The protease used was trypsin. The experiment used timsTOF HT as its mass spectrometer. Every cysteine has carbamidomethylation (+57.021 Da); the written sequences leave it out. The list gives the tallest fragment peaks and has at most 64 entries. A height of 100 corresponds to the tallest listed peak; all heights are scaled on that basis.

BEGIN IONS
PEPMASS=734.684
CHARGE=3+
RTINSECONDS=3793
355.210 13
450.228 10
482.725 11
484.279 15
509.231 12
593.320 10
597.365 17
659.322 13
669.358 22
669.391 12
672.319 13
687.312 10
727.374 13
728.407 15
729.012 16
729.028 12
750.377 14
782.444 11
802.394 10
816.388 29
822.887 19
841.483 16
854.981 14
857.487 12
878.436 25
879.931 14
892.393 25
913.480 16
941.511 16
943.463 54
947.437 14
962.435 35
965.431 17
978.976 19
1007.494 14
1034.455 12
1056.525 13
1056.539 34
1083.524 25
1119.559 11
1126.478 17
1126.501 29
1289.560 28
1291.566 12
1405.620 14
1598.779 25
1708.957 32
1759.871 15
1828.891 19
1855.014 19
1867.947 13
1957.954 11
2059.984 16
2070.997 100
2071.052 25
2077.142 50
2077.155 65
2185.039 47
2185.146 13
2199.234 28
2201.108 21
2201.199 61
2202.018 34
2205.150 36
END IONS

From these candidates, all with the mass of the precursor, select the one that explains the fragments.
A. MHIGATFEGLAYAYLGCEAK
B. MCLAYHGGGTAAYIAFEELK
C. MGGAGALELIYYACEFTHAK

Answer C: MGGAGALELIYYACEFTHAK.

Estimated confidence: 0.99
Assignments: 355.210 y(3), 892.393 y(7), 1126.501 y(9), 1289.560 y(10), 822.887 y(13)^2, 1828.891 y(15), 943.463 y(16)^2, 978.976 y(17)^2, 1007.494 y(18)^2, 2070.997 y(19), 687.312 b(8), 913.480 b(10), 659.322 a(8), 729.012 p-NH3^3